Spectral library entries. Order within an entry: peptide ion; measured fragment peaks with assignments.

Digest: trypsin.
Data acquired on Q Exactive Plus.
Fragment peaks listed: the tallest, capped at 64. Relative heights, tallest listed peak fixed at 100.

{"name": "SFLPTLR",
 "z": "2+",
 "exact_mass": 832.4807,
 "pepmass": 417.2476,
 "mz_values": [84.045,84.081,86.060,86.097,87.044,87.056,88.039,89.060,97.065,97.383,102.055,103.039,112.112,113.060,115.086,117.018,120.081,123.080,129.102,130.086,133.086,136.075,143.117,147.064,147.113,155.081,157.132,158.092,162.091,171.076,171.112,172.132,173.116,173.128,175.118,177.100,177.112,181.096,183.113,183.149,199.106,201.123,207.112,211.144,213.123,215.139,216.122,233.164,235.107,243.654,271.175,288.202,294.181,312.190,322.186,329.220,389.249,468.290,469.277,486.302,552.237,599.385,623.279,632.367],
 "intensity_values": [3.5,7.5,4.1,70.4,3.6,3.5,1.8,31.2,2.0,1.3,2.4,9.3,3.3,2.3,3.1,1.9,26.0,2.6,12.2,2.5,18.2,4.8,3.5,2.2,4.4,2.0,1.8,3.6,4.9,2.7,3.3,3.4,1.4,7.3,21.0,2.2,2.5,2.2,1.2,6.8,3.2,2.5,100.0,3.1,2.8,1.9,3.2,2.3,39.7,16.8,3.8,3.7,2.3,2.3,11.7,1.8,5.9,4.2,6.5,74.0,3.2,27.3,4.3,2.3],
 "ion": ["","","","imm L/I","","","","","","","","","","","","","imm F","","","","","","","","","","","y1-NH3+","","","int PT-CO","","","","y1+","","","int PT-H2O","","int LP-CO","int PT","","a2+","int LP","","int TL","","","b2+","y4++","y2-NH3+","y2+","int LPT-H2O","int LPT","","","y3+","y4-H2O+","y4-NH3+","y4+","","y5+","",""]}
Match confidence: 98%

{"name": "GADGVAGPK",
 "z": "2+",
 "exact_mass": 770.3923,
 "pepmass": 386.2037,
 "mz_values": [84.045,84.081,86.061,86.097,101.071,102.055,112.087,115.087,116.071,127.050,127.087,128.071,129.066,129.102,130.086,141.065,141.102,143.081,143.118,145.061,145.097,147.113,155.081,158.092,159.076,171.076,173.055,175.119,187.071,187.107,203.102,226.119,226.154,231.097,236.136,244.093,244.129,244.165,272.125,297.156,301.187,310.110,312.177,321.177,322.173,329.191,331.209,372.224,374.215,393.216,430.228,469.279,470.279,471.292,526.299,527.300,528.312,540.288,597.334,598.338,610.291,625.331,626.318,643.340],
 "intensity_values": [3.9,7.5,14.9,16.3,100.0,3.4,2.9,9.6,4.3,13.5,15.0,8.1,43.4,10.2,2.9,3.4,2.9,3.5,4.0,9.5,3.9,5.2,10.5,3.6,7.0,5.4,12.5,14.6,5.0,6.6,5.4,7.2,6.2,3.1,3.2,3.9,2.9,20.2,3.9,3.2,27.0,3.8,3.7,3.6,4.1,4.0,3.9,25.4,3.5,6.4,3.2,3.1,3.2,6.7,4.2,5.5,16.2,4.1,4.2,6.2,4.3,4.3,4.2,56.9],
 "ion": ["","imm K-NH3","","","a2+","","","","","","int GP-CO","","b2+","y1-H2O+","y1-NH3+","","","","","int DG-CO","","y1+","int GP","","int AD-CO","","int DG","","int AD","","","int AGP","y2-H2O+","","","b3+","","y2+","int DGV","","y3+","","","","y7++","","","y4+","","","","","","y5+","","","y6+","","","","","y7-H2O+","y7-NH3+","y7+"]}
Match confidence: 99%

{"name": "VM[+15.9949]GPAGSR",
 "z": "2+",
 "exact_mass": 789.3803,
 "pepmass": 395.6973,
 "mz_values": [84.045,84.082,86.061,86.097,101.072,102.056,112.087,113.072,115.087,125.071,127.087,128.071,129.066,129.103,130.087,136.076,141.066,143.082,143.118,147.113,153.066,155.082,155.118,158.092,159.077,166.086,171.076,175.119,177.069,183.113,187.072,187.108,205.065,221.962,226.119,230.085,230.150,239.972,240.136,244.135,247.111,253.094,287.646,301.188,302.148,314.164,316.098,319.173,329.194,346.163,363.165,363.699,386.195,390.210,474.232,487.263,526.274,527.258,544.284,554.268,627.320,639.347,661.318,691.320],
 "intensity_values": [6.6,24.6,13.1,13.1,9.0,5.4,4.7,3.3,3.5,5.7,10.0,3.3,6.2,18.9,3.7,25.3,8.1,3.2,4.9,4.1,3.5,9.1,15.4,6.1,7.1,85.4,7.4,16.1,3.9,23.7,3.4,4.4,7.2,3.2,5.1,8.5,2.8,2.8,3.4,12.0,16.7,2.8,3.1,2.7,3.6,22.6,3.0,8.8,3.6,8.4,3.5,12.0,3.2,5.3,7.7,21.1,4.8,5.3,100.0,3.2,14.2,2.8,2.8,10.5],
 "ion": ["","","","","","","imm R-NH3","","","","","","","","","","","","","","","","","y1-NH3+","","","","y1+","","b2-CH4SO+","","","","","int GPA","","","","b3-CH4SO+","y5++","b2+","","","","y3-NH3+","y7-CH4SO++","","y3+","","y7++","","prec-CH4SO++","","y4+","","y5+","y6-H2O+","y6-NH3+","y6+","","y7-CH4SO+","","","y7+"]}
Match confidence: 99%